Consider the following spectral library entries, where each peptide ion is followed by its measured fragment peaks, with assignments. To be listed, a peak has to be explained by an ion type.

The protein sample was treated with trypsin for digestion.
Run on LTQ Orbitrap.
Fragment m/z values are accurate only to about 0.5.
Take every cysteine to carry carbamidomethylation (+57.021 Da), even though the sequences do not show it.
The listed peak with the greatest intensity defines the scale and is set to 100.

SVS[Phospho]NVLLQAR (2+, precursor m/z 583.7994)
175.18 3 y1
246.29 21 y2
256.22 3 b3-H3PO4
357.30 3 y3-NH3
370.16 4 b4-H3PO4
374.22 50 y3
441.67 17 y8-H3PO4²⁺
469.20 25 b5-H3PO4 or y4-H2O
490.76 7 y8²⁺
567.18 33 b5
568.13 3 b5 iso1
575.11 11 precursor-H2O²⁺
600.38 100 y5
601.30 3 y5 iso1
662.22 4 b6-H2O
663.24 4 b6-NH3
680.12 17 b6
681.21 2 b6 iso1
695.38 25 b7-H3PO4
699.55 8 y6
793.29 20 b7
813.59 11 y7
823.36 9 b8-H3PO4
894.53 5 b9-H3PO4
904.50 3 b8-NH3
921.35 13 b8
980.57 27 y8
992.49 8 b9
Match confidence: secure

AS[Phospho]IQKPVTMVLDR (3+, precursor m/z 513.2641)
175.18 8 y1
254.14 7 b3-H3PO4
290.25 29 y2
317.21 22 y5²⁺
367.93 6 y6²⁺
382.18 17 b4-H3PO4
403.22 100 y3
453.28 7 b8²⁺
502.36 76 y4
503.45 18 y4 iso1
530.18 29 y9²⁺
576.02 20 b11-H3PO4²⁺
585.23 36 y10-H2O²⁺ or y10-NH3²⁺
594.03 12 y10²⁺
633.40 38 y5
634.47 9 y5 iso1
706.51 10 b7-H3PO4
734.47 11 y6
735.46 6 y6 iso1
905.47 7 b8
Match confidence: secure

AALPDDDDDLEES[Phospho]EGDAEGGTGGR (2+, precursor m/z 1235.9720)
486.22 4 y6-H2O
504.15 6 y6
633.29 6 y7
686.17 6 y8-H2O
704.38 7 y8
819.43 4 y9
876.56 6 y10
877.38 4 y10 iso1
928.18 8 b9
953.54 13 y19-H3PO4²⁺
1023.46 7 b10-H2O
1059.65 100 y21-H3PO4²⁺ or y20²⁺
1074.51 5 y12-H3PO4
1075.69 4 y12-H3PO4 iso1
1108.54 90 y21²⁺
1115.97 16 y22-H3PO4²⁺
1165.38 27 y22²⁺
1172.40 25 y12
1173.59 7 y12 iso1
1299.61 18 b12
1300.67 4 b12 iso1
1332.57 10 y14-H3PO4
1412.59 12 y14-H2O
1413.60 9 y14-H2O iso1
1445.82 9 y15-H3PO4
1447.01 4 y15-H3PO4 iso1
1497.40 9 b14-H3PO4
1658.70 8 y16
1669.53 9 b16-H3PO4
1767.62 4 b16
1773.73 5 y17
1790.82 4 y18-H3PO4
1869.75 8 b18-H3PO4
1888.68 4 y18
1986.67 5 y19-NH3
Match confidence: secure

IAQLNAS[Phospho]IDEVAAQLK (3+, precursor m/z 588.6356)
260.37 5 y2
370.29 4 y3-H2O
379.77 4 y7²⁺
388.37 10 y3
459.23 54 y4
519.27 11 b10-H3PO4²⁺
530.34 100 y5
531.14 10 y5 iso1
568.40 31 b10²⁺
577.33 8 y10²⁺
594.46 8 b6-NH3
603.79 11 y11-H2O²⁺
608.90 12 b11-H2O²⁺
611.36 9 b6
617.71 55 b11²⁺
629.45 28 y6
653.21 57 b12²⁺
688.86 22 b13²⁺
752.81 9 b14²⁺
758.53 10 y7
809.42 43 b15²⁺
873.59 3 y8
1006.43 8 b9
1037.61 5 b10-H3PO4
1135.55 27 b10
1136.36 5 b10 iso1
Match confidence: secure

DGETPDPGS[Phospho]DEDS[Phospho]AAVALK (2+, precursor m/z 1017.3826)
331.25 31 y3
403.26 12 b4
430.49 17 y4
501.46 11 y5
597.35 13 b6-H2O
612.86 14 y12-H3PO4²⁺
615.22 36 b6
767.39 54 y15-H3PO4²⁺
769.44 12 b8
818.08 18 y16-H3PO4²⁺
837.47 9 y8-NH3
867.21 36 y16²⁺
910.99 11 y18-H3PO4²⁺
1098.55 14 y10
1295.43 16 b12
1321.34 35 y13-H3PO4
1322.23 28 y13-H3PO4 iso1
1419.43 100 y13
1420.53 55 y13 iso1
1605.75 63 b16-H3PO4
1606.89 26 b16-H3PO4 iso1
1631.59 14 y15
1703.59 15 b16
1704.62 16 b16 iso1
1887.60 19 b18
Match confidence: secure